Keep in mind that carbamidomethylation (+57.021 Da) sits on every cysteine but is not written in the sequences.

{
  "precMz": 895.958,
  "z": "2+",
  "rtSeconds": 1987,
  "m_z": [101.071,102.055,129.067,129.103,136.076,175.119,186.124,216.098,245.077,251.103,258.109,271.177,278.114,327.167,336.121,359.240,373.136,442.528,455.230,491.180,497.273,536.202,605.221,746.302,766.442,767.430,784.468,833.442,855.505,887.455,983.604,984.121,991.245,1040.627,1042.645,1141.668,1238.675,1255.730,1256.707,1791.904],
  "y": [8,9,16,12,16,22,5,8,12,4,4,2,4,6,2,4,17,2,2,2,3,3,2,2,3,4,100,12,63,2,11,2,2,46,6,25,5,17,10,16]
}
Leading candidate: GAEDYNTGKAPASAVAIR
Probability: 99%
Lower-ranked matches: none in contention
Mods: none | Explained intensity: 83% | Backbone bonds with an ion: 11 of 17 | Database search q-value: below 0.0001
Labelled peaks:
784.468: y(8)
855.505: y(9)
1040.627: y(11)
1141.668: y(12)
175.119: y(1)
1255.730: y(13)
373.136: b(4)
136.076: immonium Y
129.067: b(2)
245.077: internal-ED
983.604: y(10)
102.055: immonium E
216.098: internal-NT
101.071: a(2)
327.167: internal-APAS
1238.675: y(13)-NH3
186.124: internal-GK
258.109: b(3)
278.114: internal-YN
359.240: y(3)
497.273: internal-PASAVA
536.202: b(5)
887.455: parent-NH3++
271.177: y(2)-NH3

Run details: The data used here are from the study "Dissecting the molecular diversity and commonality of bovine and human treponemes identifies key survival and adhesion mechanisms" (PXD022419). The sample: material: cell pellet. Protease: trypsin. Acquisition instrument: Q Exactive.